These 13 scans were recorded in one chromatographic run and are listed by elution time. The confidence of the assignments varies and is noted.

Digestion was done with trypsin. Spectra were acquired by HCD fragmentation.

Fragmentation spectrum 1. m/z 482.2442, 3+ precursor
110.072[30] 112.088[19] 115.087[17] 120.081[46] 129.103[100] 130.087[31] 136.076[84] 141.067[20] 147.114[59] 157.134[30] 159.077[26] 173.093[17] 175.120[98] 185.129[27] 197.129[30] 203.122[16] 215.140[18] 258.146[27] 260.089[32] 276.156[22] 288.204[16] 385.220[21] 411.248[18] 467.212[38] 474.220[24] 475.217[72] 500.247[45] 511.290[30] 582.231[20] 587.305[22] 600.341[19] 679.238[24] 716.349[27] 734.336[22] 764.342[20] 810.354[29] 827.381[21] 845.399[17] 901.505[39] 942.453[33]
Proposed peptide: KLDATAEELS(-18.01)EEK - possible; or KLDATAEELSE(-18.01)EK - unlikely
These differ only in where the modification sits.
Assigned peaks under the best match: 129.103 y1-H2O, 130.087 y1-NH3, 147.114 y1, 258.146 y2-H2O, 276.156 y2, 474.220 y4, 511.290 b5-H2O, 587.305 y5, 600.341 b6, 716.349 y6, 827.381 y7-H2O, 845.399 y7

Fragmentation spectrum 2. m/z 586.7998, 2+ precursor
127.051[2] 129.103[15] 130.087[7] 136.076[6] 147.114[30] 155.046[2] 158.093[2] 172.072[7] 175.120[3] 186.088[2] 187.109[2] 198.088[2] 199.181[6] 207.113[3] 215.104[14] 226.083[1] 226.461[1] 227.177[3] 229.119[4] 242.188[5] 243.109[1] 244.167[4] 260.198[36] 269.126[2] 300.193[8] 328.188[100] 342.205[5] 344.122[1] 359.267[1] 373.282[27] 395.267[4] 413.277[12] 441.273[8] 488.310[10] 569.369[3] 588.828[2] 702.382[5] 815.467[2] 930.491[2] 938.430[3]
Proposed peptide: GNADINN(+0.98)NVLK - possible; or GNADIN(+0.98)NNVLK - unlikely; or GNADINNN(+0.98)VLK - unlikely
These differ only in where the modification sits.
Assigned peaks under the best match: 129.103 y1-H2O, 130.087 y1-NH3, 147.114 y1, 155.046 b2-NH3, 172.072 b2, 226.083 b3-NH3, 242.188 y2-H2O, 243.109 b3, 260.198 y2, 344.122 int. NN(+0.98)N, 359.267 y3, 702.382 y6, 815.467 y7, 930.491 y8

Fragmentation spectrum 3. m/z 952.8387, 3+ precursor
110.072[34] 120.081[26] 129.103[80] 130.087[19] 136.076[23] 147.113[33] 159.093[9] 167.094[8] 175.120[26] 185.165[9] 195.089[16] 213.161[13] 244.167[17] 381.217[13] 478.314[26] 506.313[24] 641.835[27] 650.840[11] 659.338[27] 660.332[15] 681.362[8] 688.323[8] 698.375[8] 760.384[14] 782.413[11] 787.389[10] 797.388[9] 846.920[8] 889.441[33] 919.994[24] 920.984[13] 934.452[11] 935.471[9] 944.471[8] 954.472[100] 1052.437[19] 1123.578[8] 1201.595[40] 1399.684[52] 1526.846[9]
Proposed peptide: ALNDHHVLLEGTLLKPNMVTPGSEAAK picked at isotope +1 - probable
Chemical formula: C125H207N35O39S; Matched intensity: 37%; Backbone bonds with an ion: 8 of 26
Assigned peaks: 110.072 H immonium, 129.103 y1-H2O, 130.087 y1-NH3, 147.113 y1, 641.835 b12-H2O^2, 650.840 b12^2, 659.338 y7, 688.323 b6, 698.375 b13-H2O^2, 760.384 y8, 787.389 b7, 1201.595 y12, 1526.846 b14

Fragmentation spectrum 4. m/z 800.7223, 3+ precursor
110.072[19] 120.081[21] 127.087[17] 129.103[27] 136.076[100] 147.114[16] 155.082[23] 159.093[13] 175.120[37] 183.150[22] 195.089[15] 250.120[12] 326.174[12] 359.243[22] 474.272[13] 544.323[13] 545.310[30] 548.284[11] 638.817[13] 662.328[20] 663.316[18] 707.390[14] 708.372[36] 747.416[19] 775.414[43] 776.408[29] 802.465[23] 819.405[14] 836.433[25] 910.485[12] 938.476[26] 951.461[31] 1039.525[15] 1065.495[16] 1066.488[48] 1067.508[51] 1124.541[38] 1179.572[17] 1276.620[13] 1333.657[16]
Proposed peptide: YRVENLYEGPLDDQYAN(+0.98)AIR - confident
Chemical formula: C106H158N28O36; Matched intensity: 73%; Backbone bonds with an ion: 15 of 19
Assigned peaks: 127.087 int. GP-CO, 136.076 Y immonium, 155.082 int. GP, 175.120 y1, 326.174 int. PLD, 359.243 y3, 474.272 y4, 545.310 y5, 548.284 b4, 638.817 y11^2, 662.328 b5, 708.372 y6, 747.416 a6, 775.414 b6, 819.405 y7-NH3, 836.433 y7, 910.485 a7, 938.476 b7, 951.461 y8, 1039.525 a8, 1066.488 y9, 1067.508 b8, 1124.541 b9, 1179.572 y10, 1276.620 y11, 1333.657 y12

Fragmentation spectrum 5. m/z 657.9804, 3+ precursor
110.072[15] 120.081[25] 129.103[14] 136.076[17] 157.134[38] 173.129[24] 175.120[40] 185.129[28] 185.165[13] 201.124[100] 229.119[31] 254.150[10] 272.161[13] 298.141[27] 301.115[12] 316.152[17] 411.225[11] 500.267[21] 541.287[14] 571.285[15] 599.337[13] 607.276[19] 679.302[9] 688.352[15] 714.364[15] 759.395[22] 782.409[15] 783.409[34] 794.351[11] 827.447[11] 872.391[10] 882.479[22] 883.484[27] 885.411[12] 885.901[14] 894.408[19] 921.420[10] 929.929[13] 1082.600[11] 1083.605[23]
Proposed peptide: LASLADLYVNDAFGTAHR with a calcium ion in place of two protons (+37.947 Da); the site is not settled - probable
Assigned peaks: 110.072 H immonium, 120.081 F immonium, 136.076 Y immonium, 157.134 a2, 175.120 y1, 185.129 b2, 254.150 b3-H2O, 272.161 b3, 301.115 int. NDA, 541.287 y5, 688.352 y6, 759.395 y7, 794.351 y14^2, 885.411 b8, 885.901 y16-NH3^2, 894.408 y16^2, 921.420 y17-NH3^2, 929.929 y17^2

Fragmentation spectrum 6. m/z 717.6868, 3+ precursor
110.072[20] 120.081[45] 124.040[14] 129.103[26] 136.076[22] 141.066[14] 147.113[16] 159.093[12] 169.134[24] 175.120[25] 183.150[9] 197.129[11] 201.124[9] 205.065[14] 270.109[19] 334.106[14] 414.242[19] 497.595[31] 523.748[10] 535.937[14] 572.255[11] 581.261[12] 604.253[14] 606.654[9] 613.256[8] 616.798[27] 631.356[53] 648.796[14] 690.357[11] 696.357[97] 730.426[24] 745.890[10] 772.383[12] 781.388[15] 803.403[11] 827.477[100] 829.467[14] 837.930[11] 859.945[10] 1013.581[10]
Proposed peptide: GM(+15.99)EVIDTGAPLSVPVGGATLGR with a calcium ion in place of two protons (+37.947 Da) (unlocalised) - unlikely; or GM(+15.99)EVIDTGAPISVPVGGATLGR with a calcium ion in place of two protons (+37.947 Da); the site is not settled - unlikely
I/L variants: identical fragment masses.
Assigned peaks under the best match: 141.066 b2-CH4SO, 175.120 y1, 205.065 b2, 270.109 b3-CH4SO, 334.106 b3, 414.242 y9^2, 606.654 y19^3, 631.356 y7, 696.357 parent-CH4SO^3, 730.426 y8, 803.403 y17^2, 827.477 y9, 859.945 y18^2, 1013.581 y11

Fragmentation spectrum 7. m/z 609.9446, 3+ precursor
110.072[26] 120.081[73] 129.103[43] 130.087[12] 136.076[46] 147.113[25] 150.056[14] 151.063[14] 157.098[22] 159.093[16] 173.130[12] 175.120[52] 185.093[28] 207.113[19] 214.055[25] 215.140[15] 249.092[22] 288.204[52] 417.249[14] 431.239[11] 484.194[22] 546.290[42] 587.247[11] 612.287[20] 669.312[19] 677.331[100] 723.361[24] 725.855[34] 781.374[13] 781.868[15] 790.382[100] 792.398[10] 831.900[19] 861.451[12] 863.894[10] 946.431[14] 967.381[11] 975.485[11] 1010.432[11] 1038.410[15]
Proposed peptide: TM(+15.99)EINPENAIMEELR with a sodium ion in place of a proton (+21.982 Da); the site is not settled - probable
Assigned peaks: 175.120 y1, 185.093 b2-CH4SO, 249.092 b2, 288.204 y2, 417.249 y3, 546.290 y4, 587.247 b5-H2O, 612.287 y10^2, 669.312 y11^2, 677.331 y5, 725.855 y12^2, 781.374 y13-H2O^2, 781.868 y13-NH3^2, 790.382 y13^2, 831.900 y14-CH4SO^2, 861.451 y7, 863.894 y14^2, 967.381 b8, 975.485 y8, 1010.432 a9, 1038.410 b9

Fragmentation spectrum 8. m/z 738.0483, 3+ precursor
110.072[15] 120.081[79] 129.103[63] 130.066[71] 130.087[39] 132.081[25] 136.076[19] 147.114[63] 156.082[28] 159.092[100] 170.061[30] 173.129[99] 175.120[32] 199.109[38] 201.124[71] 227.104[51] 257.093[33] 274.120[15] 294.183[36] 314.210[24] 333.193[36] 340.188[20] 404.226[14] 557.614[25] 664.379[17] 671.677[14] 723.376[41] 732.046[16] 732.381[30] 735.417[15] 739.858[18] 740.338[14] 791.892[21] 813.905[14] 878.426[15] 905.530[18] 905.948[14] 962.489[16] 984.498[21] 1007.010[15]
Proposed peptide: TVLVEPTSGNTGIGLAFIAASR, carrying a calcium ion in place of two protons (+37.947 Da) at an undetermined site - possible
Assigned peaks: 120.081 F immonium, 173.129 a2, 175.120 y1, 201.124 b2, 314.210 b3, 333.193 y3, 404.226 y4, 664.379 y6, 732.046 parent-H2O^3, 732.381 parent-NH3^3, 735.417 y7, 905.530 y9

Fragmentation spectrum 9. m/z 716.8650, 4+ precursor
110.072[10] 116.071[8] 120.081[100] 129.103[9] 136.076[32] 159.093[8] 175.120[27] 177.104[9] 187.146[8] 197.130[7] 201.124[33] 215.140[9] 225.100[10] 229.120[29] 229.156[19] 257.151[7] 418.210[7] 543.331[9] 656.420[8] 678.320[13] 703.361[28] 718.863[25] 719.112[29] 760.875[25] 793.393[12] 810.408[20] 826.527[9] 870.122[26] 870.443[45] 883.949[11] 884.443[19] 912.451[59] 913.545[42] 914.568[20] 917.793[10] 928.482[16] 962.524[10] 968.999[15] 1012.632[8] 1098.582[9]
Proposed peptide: LE(+14.02)GERDITLGFVDLLRDDFVEQDR - unlikely
Assigned peaks: 120.081 F immonium, 175.120 y1, 187.146 int. IT-CO, 197.130 int. IT-H2O, 201.124 int. DI-CO, 215.140 int. IT, 229.120 int. DI, 229.156 a2, 257.151 b2, 418.210 y3, 703.361 y11^2, 760.875 y12^2, 793.393 y6, 810.408 y13^2, 870.122 y22^3, 883.949 y14^2, 884.443 y14^2 M+1, 912.451 y15^2, 917.793 y23^3, 928.482 b8, 968.999 y16^2, 1098.582 b10

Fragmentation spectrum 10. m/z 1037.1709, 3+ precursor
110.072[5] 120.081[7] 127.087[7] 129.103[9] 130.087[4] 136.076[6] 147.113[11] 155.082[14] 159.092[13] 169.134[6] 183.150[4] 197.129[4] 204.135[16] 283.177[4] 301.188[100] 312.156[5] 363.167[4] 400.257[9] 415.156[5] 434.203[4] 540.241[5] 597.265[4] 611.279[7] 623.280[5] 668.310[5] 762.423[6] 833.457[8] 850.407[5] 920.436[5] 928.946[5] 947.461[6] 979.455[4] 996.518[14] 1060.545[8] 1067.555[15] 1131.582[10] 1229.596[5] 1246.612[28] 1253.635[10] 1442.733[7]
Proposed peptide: GPLENLADHLADPVNN(+0.98)NAWAYATNFVPGK - possible; or GPLENLADHLADPVN(+0.98)NNAWAYATNFVPGK - unlikely; or GPLENLADHLADPVNNN(+0.98)AWAYATNFVPGK - unlikely
These differ only in where the modification sits.
Assigned peaks under the best match: 110.072 H immonium, 120.081 F immonium, 127.087 a2, 129.103 y1-H2O, 130.087 y1-NH3, 136.076 Y immonium, 147.113 y1, 155.082 b2, 159.092 W immonium, 169.134 int. PV-CO, 197.129 int. PV, 204.135 y2, 283.177 y3-H2O, 301.188 y3, 312.156 int. DPV, 363.167 int. TNF, 400.257 y4, 415.156 int. NN(+0.98)NA, 434.203 int. ATNF, 540.241 int. PVNN(+0.98)N, 611.279 int. PVNN(+0.98)NA, 762.423 y7, 833.457 y8, 920.436 b18-NH3^2, 928.946 b18^2, 947.461 b9, 996.518 y9, 1060.545 b10, 1067.555 y10, 1131.582 b11, 1246.612 b12, 1253.635 y11, 1442.733 b14

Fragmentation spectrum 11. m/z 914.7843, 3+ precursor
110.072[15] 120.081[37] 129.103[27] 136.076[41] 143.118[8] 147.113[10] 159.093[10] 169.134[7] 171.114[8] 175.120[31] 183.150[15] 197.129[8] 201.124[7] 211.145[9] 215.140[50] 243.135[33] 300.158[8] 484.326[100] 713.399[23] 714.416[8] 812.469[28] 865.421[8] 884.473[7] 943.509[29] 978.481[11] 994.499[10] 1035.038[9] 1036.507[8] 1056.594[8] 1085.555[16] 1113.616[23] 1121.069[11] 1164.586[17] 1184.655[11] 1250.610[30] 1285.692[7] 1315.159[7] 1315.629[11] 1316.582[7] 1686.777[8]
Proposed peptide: LEGDSATIQVYEETAGLMVNDPVLR and a sodium ion in place of a proton (+21.982 Da), position not fixed by the fragments - probable
Assigned peaks: 136.076 Y immonium, 143.118 int. GL-CO, 169.134 int. PV-CO, 171.114 int. GL, 175.120 y1, 197.129 int. PV, 215.140 a2, 243.135 b2, 300.158 b3, 484.326 y4, 713.399 y6, 812.469 y7, 943.509 y8, 978.481 y17^2, 1035.038 y18^2, 1056.594 y9, 1085.555 y19^2, 1113.616 y10, 1121.069 y20^2, 1164.586 y21^2, 1184.655 y11, 1250.610 y23^2, 1285.692 y12, 1686.777 b16

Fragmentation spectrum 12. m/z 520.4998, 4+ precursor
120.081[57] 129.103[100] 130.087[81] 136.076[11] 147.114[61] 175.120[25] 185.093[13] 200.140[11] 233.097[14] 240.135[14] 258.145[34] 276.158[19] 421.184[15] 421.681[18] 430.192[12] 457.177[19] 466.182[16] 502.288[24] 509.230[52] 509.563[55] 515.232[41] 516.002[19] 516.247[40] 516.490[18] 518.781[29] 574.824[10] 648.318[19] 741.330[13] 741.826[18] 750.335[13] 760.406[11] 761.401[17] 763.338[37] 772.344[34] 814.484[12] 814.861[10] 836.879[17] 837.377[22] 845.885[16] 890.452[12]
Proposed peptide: EMTLGFVDLLRDDFIEK + a calcium ion in place of two protons (+37.947 Da) (site open) - possible
Assigned peaks: 120.081 F immonium, 129.103 y1-H2O, 130.087 y1-NH3, 147.114 y1, 233.097 a2, 258.145 y2-H2O, 276.158 y2, 516.002 parent-H2O^4, 516.247 parent-NH3^4, 574.824 y9^2, 648.318 b11-H2O^2, 763.338 b13-H2O^2, 772.344 b13^2, 836.879 b14-H2O^2, 837.377 b14-NH3^2, 845.885 b14^2

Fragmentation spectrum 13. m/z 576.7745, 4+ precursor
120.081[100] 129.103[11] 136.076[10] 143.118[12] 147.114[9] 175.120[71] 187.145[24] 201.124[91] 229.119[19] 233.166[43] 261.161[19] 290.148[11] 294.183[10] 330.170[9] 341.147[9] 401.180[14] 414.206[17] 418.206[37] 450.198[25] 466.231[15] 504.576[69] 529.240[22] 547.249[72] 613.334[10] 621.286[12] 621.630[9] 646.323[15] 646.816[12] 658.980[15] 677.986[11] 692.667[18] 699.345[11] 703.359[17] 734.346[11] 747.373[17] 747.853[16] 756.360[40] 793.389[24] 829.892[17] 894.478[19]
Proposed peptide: DITLGFVDLLRDDFVEQDR + a calcium ion in place of two protons (+37.947 Da) (site open) - probable
Assigned peaks: 120.081 F immonium, 175.120 y1, 201.124 a2, 229.119 b2, 290.148 y2, 330.170 b3, 401.180 y3-NH3, 418.206 y3, 529.240 y4-H2O, 547.249 y4, 621.286 y15^3, 646.323 y5, 646.816 y10^2, 658.980 y16^3, 692.667 y17^3, 703.359 y11^2, 747.853 b13-NH3^2, 756.360 b13^2, 793.389 y6, 829.892 b14^2